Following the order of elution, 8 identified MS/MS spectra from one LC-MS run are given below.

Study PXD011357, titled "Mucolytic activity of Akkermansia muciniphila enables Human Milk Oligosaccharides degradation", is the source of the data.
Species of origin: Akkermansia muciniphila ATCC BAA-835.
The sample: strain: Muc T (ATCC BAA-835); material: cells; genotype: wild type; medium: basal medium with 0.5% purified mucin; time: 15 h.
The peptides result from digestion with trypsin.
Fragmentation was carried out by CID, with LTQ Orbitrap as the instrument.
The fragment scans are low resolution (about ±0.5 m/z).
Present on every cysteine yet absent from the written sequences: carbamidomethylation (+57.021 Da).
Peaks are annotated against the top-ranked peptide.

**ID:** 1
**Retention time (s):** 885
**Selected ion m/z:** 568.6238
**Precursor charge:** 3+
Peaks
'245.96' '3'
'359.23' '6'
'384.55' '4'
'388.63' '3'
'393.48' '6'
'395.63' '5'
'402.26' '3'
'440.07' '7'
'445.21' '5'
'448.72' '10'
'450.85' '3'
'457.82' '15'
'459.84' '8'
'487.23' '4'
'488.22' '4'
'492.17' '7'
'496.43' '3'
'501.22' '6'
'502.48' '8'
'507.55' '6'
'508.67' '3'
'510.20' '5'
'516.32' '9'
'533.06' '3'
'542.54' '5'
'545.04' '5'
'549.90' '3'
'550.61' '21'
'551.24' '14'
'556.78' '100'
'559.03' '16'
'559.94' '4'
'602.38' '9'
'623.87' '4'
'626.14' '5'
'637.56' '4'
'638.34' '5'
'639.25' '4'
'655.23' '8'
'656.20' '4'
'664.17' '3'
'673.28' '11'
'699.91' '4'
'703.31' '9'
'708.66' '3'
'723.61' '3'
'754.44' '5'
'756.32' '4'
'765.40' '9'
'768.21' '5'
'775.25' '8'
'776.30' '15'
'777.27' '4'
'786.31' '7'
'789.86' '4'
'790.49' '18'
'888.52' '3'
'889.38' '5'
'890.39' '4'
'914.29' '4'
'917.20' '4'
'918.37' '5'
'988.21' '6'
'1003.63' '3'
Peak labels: 359.23 y3, 395.63 y7++, 448.72 b8-H2O++, 457.82 b8++, 459.84 y8++, 488.22 y4, 516.32 y9++, 602.38 y5, 623.87 y11++, 655.23 b6-H2O, 673.28 b6 or b12++, 703.31 y6, 765.40 b14++, 786.31 b7, 790.49 y7, 914.29 b8, 918.37 y8
Peptide call: EKAESQLQSTNEAIR (prob. 0.99)
Mods: none | Error: +0.6 ppm | Taxon: Akkermansia muciniphila

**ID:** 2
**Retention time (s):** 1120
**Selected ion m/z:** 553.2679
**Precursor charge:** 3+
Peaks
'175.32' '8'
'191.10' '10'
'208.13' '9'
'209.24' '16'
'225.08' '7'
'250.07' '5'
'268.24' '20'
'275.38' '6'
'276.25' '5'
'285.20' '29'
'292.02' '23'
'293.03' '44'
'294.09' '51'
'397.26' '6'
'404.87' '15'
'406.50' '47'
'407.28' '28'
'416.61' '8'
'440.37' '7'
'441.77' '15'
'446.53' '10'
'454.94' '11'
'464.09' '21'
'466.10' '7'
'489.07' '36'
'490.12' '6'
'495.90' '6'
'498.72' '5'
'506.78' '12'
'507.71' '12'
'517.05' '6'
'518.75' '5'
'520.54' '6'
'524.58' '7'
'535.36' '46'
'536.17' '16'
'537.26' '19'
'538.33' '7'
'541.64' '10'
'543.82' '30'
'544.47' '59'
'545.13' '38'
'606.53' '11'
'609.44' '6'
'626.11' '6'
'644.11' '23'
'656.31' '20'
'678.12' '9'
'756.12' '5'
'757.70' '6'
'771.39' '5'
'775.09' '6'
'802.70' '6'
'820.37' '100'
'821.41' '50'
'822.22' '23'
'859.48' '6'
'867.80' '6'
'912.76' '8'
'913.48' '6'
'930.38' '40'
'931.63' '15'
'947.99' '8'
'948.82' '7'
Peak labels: 406.50 b9++, 506.78 b11++, 507.71 y10++, 656.31 b14++
Peptide call: VSGEEAAPAAEEAVAEK (prob. 0.90)
Mods: none | Error: -1.4 ppm | Taxon: Akkermansia muciniphila

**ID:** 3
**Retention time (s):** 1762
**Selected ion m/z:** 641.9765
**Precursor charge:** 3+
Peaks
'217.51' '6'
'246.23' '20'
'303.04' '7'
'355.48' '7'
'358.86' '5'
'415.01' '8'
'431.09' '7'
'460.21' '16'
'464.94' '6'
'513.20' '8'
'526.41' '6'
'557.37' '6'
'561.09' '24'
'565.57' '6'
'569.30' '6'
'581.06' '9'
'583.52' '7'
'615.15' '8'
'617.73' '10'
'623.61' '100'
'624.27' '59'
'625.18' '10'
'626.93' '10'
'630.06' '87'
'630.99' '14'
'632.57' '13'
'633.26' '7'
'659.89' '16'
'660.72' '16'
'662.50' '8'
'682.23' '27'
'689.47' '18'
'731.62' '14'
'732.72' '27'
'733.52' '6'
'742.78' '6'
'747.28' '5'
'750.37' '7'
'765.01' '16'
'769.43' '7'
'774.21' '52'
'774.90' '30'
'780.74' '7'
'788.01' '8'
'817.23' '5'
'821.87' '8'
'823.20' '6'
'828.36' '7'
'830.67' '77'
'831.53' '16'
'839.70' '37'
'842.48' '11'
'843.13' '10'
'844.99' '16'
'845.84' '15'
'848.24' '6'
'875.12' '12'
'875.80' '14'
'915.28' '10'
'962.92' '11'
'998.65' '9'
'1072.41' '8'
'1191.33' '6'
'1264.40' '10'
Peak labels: 246.23 y2, 303.04 a3, 460.21 b4 or y4, 561.09 b5 or y5, 662.50 b6, 682.23 b13++ or y13++, 731.62 y7, 732.72 b14++ or y14++, 774.21 b15-H2O++, 839.70 b16++, 875.80 b17++, 1264.40 b12
Peptide call: SENETTTAEETAVTTLAR (prob. 0.99)
Mods: none | Error: +0.4 ppm | Taxon: Akkermansia muciniphila

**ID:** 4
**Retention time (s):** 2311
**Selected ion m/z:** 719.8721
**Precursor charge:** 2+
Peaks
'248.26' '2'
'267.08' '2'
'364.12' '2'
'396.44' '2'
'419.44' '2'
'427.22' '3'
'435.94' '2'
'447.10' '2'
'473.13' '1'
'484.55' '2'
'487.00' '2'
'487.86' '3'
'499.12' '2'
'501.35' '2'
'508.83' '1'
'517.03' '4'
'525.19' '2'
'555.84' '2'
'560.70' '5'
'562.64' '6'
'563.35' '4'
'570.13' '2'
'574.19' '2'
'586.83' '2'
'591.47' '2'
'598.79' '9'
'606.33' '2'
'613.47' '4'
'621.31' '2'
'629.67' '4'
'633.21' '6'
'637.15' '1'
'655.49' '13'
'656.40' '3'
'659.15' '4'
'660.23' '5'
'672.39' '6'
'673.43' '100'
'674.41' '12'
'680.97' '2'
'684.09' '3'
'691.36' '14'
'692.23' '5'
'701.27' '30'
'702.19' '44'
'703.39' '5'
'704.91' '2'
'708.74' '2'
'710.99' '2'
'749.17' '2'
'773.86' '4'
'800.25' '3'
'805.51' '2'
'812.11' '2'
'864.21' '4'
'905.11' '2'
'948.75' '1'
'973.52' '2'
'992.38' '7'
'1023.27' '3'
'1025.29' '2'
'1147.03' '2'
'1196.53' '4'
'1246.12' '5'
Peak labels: 598.79 y10++, 655.49 y11++, 992.38 y8, 1196.53 y10
Peptide call: ELGFTQNDFIVR (prob. 0.90)
Mods: none | Error: +3.1 ppm | Taxon: Akkermansia muciniphila

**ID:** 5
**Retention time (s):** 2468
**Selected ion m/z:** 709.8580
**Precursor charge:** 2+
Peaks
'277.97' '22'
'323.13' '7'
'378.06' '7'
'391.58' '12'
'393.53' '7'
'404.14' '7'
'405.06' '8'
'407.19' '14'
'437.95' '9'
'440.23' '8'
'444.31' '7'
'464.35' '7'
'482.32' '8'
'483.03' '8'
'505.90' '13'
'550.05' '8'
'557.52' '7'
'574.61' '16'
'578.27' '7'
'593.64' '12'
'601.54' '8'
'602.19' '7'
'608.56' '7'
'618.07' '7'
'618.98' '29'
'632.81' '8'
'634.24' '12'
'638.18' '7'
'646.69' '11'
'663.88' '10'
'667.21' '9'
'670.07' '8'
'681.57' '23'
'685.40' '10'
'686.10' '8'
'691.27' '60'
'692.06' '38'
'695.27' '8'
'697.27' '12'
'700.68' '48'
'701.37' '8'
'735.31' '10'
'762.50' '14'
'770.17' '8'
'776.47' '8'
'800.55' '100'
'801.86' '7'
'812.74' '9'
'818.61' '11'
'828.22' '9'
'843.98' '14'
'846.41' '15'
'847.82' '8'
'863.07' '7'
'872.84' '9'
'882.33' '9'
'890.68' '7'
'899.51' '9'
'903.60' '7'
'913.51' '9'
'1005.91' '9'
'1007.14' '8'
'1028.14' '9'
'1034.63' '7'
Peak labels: 277.97 b2, 602.19 b5-NH3, 685.40 y6-H2O, 700.68 parent-H2O++, 800.55 y7, 913.51 y8
Peptide call: NYIDIPGDGIWR (prob. 0.90)
Mods: none | Error: +1.7 ppm | Taxon: Akkermansia muciniphila

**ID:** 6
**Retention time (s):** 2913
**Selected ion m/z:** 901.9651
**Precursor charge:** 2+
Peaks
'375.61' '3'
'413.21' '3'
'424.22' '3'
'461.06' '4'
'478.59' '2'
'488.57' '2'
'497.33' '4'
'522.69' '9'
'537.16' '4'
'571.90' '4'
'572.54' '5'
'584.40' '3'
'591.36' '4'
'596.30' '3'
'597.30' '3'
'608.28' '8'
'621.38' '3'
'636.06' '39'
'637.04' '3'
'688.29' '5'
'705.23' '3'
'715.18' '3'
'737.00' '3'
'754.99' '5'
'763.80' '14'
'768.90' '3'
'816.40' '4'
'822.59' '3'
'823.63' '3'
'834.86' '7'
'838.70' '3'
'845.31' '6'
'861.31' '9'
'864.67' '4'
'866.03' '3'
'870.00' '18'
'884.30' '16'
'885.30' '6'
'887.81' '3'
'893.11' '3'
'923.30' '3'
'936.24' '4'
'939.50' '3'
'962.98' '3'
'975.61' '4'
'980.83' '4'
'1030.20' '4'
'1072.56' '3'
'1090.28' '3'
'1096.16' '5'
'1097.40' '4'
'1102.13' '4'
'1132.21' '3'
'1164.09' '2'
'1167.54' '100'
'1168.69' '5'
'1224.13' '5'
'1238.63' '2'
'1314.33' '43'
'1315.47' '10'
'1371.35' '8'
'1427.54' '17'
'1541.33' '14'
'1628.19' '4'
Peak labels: 461.06 a4, 636.06 b5, 637.04 b5 iso1, 715.18 b6-H2O, 763.80 y13++, 923.30 y8, 1096.16 b9, 1167.54 y10, 1168.69 y10 iso1, 1224.13 b10, 1314.33 y11, 1315.47 y11 iso1, 1371.35 b11, 1427.54 y12, 1541.33 b13
Peptide call: YLVLM[+15.9949]PFTDQFGISR (prob. 0.99)
Mods: oxidation on M5 | Error: +4.6 ppm | Taxon: Akkermansia muciniphila

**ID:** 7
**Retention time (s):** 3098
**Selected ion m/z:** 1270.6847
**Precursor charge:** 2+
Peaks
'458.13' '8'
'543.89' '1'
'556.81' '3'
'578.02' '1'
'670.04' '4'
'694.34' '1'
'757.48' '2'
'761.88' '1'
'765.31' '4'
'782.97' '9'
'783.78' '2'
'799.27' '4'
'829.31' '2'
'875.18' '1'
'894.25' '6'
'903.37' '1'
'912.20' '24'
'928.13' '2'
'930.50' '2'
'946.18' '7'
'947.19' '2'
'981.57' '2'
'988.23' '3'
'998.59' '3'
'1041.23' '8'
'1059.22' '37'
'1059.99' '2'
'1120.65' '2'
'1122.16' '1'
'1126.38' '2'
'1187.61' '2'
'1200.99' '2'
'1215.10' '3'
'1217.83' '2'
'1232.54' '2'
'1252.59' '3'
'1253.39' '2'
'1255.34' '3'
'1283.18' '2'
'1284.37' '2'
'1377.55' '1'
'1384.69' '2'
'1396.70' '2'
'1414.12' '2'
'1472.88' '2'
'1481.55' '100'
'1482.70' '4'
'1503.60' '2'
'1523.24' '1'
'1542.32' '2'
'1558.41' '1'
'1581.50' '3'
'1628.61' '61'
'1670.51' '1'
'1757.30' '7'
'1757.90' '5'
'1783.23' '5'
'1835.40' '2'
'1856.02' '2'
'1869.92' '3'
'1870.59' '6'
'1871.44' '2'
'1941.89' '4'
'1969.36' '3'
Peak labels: 458.13 y4, 670.04 b7, 765.31 b8-H2O, 782.97 b8, 783.78 b8 iso1, 894.25 b9-H2O, 912.20 b9, 998.59 y9, 1041.23 b10-H2O, 1059.22 b10, 1126.38 y10, 1255.34 y11, 1384.69 y12, 1481.55 y13, 1482.70 y13 iso1, 1628.61 y14, 1941.89 y17
Peptide call: LALAETALEFPEEQQLDAILPTK (prob. 0.99)
Mods: none | Error: +5.0 ppm | Taxon: Akkermansia muciniphila

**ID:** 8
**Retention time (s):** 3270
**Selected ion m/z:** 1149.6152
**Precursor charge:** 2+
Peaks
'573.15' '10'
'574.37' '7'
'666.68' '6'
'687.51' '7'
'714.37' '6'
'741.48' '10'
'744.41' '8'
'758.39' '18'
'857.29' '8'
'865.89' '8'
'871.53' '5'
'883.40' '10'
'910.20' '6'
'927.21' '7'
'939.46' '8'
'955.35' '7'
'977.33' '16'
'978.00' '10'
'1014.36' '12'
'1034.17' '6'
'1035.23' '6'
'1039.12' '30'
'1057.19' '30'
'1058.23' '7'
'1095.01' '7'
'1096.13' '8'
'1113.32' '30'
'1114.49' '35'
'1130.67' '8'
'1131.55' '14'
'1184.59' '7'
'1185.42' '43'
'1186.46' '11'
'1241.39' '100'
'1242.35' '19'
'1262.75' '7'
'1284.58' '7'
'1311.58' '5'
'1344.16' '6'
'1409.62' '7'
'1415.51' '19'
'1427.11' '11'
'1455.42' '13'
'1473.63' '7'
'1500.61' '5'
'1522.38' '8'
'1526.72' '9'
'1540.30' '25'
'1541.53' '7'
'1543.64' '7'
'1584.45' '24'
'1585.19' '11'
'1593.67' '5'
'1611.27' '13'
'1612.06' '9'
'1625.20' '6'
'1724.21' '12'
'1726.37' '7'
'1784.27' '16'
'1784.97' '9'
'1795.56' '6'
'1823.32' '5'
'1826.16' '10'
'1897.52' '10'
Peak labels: 573.15 a6 or y11++, 927.21 y9-NH3, 1039.12 b10-H2O, 1057.19 y10 or b10, 1241.39 y12, 1242.35 y12 iso1, 1455.42 y14, 1584.45 y15, 1795.56 b18, 1897.52 y18
Peptide call: EATVISIEDVPSLEAAVAELNK (prob. 0.90)
Mods: none | Error: +6.8 ppm | Taxon: Akkermansia muciniphila